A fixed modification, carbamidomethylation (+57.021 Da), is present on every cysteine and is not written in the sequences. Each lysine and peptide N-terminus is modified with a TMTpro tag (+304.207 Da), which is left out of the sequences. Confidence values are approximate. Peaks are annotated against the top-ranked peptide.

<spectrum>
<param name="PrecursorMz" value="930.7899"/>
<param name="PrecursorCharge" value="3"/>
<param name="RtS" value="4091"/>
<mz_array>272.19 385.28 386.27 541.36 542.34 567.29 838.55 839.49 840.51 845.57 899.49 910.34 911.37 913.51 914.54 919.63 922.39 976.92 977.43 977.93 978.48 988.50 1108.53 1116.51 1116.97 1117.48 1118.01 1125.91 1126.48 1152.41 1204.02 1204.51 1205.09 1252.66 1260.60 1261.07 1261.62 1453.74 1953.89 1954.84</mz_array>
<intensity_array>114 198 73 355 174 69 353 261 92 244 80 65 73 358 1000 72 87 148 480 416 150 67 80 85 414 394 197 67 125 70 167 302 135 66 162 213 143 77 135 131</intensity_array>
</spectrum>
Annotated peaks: 272.19 (y2) | 385.28 (y3) | 386.27 (y3+i) | 541.36 (y5 or a2) | 838.55 (y8) | 899.49 (b6-H2O) | 976.92 (b15²⁺) | 988.50 (b7) | 1116.97 (b18-H2O²⁺) | 1125.91 (b18²⁺) | 1204.02 (b20²⁺) | 1252.66 (b9) | 1260.60 (b21²⁺)
Best candidate: TYSM[+15.9949]GGAYTAEQENEPTVGVIPR
Confidence: highly likely
Close rivals: none
Modifications: oxidation on M4; Calculated monoisotopic mass: 2789.3503 Da; Share of listed intensity explained: 29%; Bond coverage: 6 of 22; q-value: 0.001; Observed mass: 2789.348 Da

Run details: Source organism: Homo sapiens. Conditions of this sample: strain: Ramos; material: cells; extract: streptavidin enrichment of probe-labelled proteins (protein-directed ABPP); method: TMT multiplex, MS3, Orbitrap; multiplexed conditions: DMSO or competitors FWG-1A, FWG-1B, FWG-2A, FWG-2B (50 µM, 3 h) followed by alkyne probes FWG-3A, FWG-3B, FWG-4A, FWG-4B (10 µM, 1 h); fraction: 05. Digested with trypsin. Fragmented by CID. Fragment masses are of low resolution, good to about 0.5 m/z.